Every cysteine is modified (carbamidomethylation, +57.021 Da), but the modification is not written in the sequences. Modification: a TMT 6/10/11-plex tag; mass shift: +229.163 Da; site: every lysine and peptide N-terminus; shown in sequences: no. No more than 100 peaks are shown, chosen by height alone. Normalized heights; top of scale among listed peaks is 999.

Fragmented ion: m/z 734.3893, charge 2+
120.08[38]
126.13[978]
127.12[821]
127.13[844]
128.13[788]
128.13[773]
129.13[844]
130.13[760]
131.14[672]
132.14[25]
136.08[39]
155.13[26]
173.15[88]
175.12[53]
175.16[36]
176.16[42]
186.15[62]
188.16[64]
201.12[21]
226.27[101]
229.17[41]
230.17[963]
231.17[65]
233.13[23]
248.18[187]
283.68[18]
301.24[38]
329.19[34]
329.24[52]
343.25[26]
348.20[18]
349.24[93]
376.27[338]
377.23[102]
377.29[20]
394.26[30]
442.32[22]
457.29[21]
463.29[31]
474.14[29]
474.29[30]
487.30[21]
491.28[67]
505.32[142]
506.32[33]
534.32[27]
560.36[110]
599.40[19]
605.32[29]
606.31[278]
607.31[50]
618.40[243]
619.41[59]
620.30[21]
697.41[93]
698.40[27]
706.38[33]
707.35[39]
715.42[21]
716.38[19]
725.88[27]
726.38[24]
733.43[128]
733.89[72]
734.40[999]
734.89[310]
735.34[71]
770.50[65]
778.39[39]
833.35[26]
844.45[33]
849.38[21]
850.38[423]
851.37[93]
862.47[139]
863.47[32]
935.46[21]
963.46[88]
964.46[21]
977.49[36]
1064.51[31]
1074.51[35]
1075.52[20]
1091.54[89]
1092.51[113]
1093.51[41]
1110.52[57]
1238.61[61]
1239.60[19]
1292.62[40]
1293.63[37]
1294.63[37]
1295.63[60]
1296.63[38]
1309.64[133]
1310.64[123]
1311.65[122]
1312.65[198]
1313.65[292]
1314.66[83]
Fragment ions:
376.27  y1 +K
505.32  y2 +E
618.40  y3 +I
862.47  y5 +ED
977.49  y6 +D
1091.54  y7 +N
491.28  b2 +FN
606.31  b3 +D
850.38  b5 +ED
963.46  b6 +I
1092.51  b7 +E
487.30  y2-H2O
715.42  y4-H2O
844.45  y5-H2O
833.35  b5-NH3
349.24  a1
463.29  a2
935.46  a6
1064.51  a7
725.88  prec-NH3++
474.14  int(NDED)
120.08  Imm-F
230.17  whole tag
126.13  tag reporter
127.12  tag reporter
127.13  tag reporter
128.13  tag reporter
128.13  tag reporter
129.13  tag reporter
130.13  tag reporter
131.14  tag reporter
132.14  tag reporter isotope
231.17  whole tag isotope
506.32  y2 isotope
607.31  b3 isotope
619.41  y3 isotope
726.38  prec-NH3++ isotope
863.47  y5 isotope
964.46  b6 isotope
1093.51  b7 isotope
Peptide matches:
1. FNDEDIEK (0.99)
Mods: only the fixed ones | Formula: C59[13C]8H104N12[15N]2O22 | Calculated mass: 1466.7659 Da | Error: -1.2 ppm | Share of listed intensity explained: 68% | Backbone bonds with an ion: 6 of 7 | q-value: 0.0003 | Protein: Ubiquitin carboxyl-terminal hydrolase 48 (USP48, Q86UV5) | Position in protein: 369-376 | Precursor neutral mass: 1466.764 Da | Stretches of unproven order: E4-D5

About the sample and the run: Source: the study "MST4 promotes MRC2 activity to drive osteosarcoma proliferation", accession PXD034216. The sample was taken from Homo sapiens. Conditions of this sample: strain: SaOS-2; material: osteosarcoma cells; tmt mix: MST4 overexpression and empty vector control, three replicates each. Protease: trypsin. Which instrument and fragmentation? Orbitrap Fusion and HCD.